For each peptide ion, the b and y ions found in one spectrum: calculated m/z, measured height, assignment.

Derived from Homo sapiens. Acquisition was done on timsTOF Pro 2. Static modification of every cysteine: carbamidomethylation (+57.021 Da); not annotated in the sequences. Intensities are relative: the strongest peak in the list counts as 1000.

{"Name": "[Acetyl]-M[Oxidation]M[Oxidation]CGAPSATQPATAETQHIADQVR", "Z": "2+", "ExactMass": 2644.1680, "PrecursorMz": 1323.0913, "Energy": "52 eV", "ions": {"402.246": [914, "y3"], "554.141": [791, "b4"], "588.310": [1000, "y5"], "625.178": [867, "b5"], "701.394": [571, "y6"], "838.453": [267, "y7"], "981.347": [505, "b9"], "1067.559": [381, "y9"], "1109.406": [524, "b10"], "1206.459": [552, "b11"], "1536.776": [381, "y14"]}}

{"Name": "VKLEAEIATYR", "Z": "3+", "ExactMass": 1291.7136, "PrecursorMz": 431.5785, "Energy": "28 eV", "ions": {"220.119": [35, "y3++"], "228.171": [45, "b2"], "235.652": [27, "b4++"], "255.637": [6, "y4++"], "312.179": [28, "y5++"], "335.692": [33, "b6++"], "338.182": [95, "y2"], "341.255": [19, "b3"], "412.219": [16, "y7++"], "427.753": [24, "b8++"], "439.230": [691, "y3"], "470.297": [84, "b4"], "510.267": [1000, "y4"], "541.334": [139, "b5"], "597.330": [15, "y10++"], "623.351": [432, "y5"], "670.377": [333, "b6"], "752.394": [39, "y6"], "783.461": [92, "b7"], "823.431": [76, "y7"], "854.498": [7, "b8"], "952.473": [58, "y8"], "1065.557": [45, "y9"]}}

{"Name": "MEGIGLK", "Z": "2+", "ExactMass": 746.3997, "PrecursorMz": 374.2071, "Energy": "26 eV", "ions": {"260.197": [451, "y2"], "261.090": [465, "b2"], "317.218": [623, "y3"], "318.112": [437, "b3"], "430.302": [279, "y4"], "487.324": [577, "y5"], "601.301": [400, "b6"], "616.366": [1000, "y6"]}}